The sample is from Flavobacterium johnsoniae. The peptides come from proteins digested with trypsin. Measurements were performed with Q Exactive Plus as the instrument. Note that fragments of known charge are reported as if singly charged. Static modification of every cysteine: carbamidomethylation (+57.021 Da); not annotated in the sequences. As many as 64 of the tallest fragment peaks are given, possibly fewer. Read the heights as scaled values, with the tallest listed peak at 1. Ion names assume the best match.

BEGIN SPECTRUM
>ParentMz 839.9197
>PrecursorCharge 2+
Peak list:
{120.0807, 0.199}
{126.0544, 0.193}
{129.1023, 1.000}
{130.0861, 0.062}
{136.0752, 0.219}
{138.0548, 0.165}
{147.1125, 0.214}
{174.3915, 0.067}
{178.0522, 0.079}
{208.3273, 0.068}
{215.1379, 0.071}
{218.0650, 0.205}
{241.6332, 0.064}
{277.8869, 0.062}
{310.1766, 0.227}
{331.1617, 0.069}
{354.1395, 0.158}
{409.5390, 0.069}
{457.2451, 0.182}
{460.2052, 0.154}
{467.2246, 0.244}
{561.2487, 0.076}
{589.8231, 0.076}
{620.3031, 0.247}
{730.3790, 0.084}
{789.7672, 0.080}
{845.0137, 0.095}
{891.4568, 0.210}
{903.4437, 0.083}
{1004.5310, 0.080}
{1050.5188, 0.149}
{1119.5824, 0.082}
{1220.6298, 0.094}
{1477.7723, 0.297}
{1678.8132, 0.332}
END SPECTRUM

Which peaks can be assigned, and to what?
147.1125 y1 | 310.1766 y2 | 457.2451 y3 | 620.3031 y4 | 891.4568 y7 | 1004.5310 y8 | 331.1617 b3 | 460.2052 b4 | 561.2487 b5 | 129.1023 y1-H2O | 130.0861 y1-NH3 | 730.3790 y12-NH3(2+) | 120.0807 Imm-F | 136.0752 Imm-Y

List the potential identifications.
SDKETNLTAVYFYK
Probability: 99%

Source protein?
DUF3298 domain-containing protein (SAMN05444388_101312, A0A1M5G9Z6), residues 43 to 56.

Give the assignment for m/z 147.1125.
That peak, m/z 147.1125, is y1: the last residue (K), charge 1+.

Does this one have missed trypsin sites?
1; cleavage was missed after K3.

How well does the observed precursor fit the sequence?
A theoretical m/z of 839.9198 puts the error at -0.1 ppm.